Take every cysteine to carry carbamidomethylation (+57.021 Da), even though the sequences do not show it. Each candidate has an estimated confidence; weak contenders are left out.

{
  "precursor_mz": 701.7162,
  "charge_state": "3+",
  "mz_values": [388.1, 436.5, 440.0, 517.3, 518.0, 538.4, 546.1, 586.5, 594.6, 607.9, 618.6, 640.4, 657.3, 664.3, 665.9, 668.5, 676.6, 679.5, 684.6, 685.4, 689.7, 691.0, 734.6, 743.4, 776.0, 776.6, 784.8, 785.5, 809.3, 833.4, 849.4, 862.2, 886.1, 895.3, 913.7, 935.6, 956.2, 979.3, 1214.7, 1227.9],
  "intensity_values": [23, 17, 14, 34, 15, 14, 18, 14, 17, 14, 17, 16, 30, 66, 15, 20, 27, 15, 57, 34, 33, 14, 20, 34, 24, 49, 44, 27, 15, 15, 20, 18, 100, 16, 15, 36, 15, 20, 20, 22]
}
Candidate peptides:
  TNVPVAELVYGALGTTELQK (confidence 90%)
Chemical formula: C94H155N23O31; Calculated mass: 2102.1259 Da; Precursor error: +0.4 ppm; Share of listed intensity explained: 34%; Protein: Heat shock protein (Os01g0180800, A0A8J8XXV6); Position in protein: 577-596; Measured neutral mass: 2102.127 Da; Residues whose order the peaks leave open: T1-V3, P4-L8, V9-A12, G14-T15, L18-Q19
Annotated peaks: 388.1 is y3, 517.3 is y4, 776.6 is y7, 640.4 is y12(2+), 895.3 is y17(2+), 1214.7 is b12, 607.9 is b12(2+), 664.3 is b13(2+), 743.4 is b15(2+), 979.3 is b19(2+), 734.6 is b15-H2O(2+), 784.8 is b16-H2O(2+)

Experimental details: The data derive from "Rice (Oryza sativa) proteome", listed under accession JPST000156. Taxonomy: Oryza sativa. Conditions of this sample: material: undifferentiated cultured cells; extract: tryptic digest. Peptides were generated by digestion with trypsin. The instrument in this experiment was LTQ Orbitrap. MS2 resolution: low (0.5 m/z tolerance).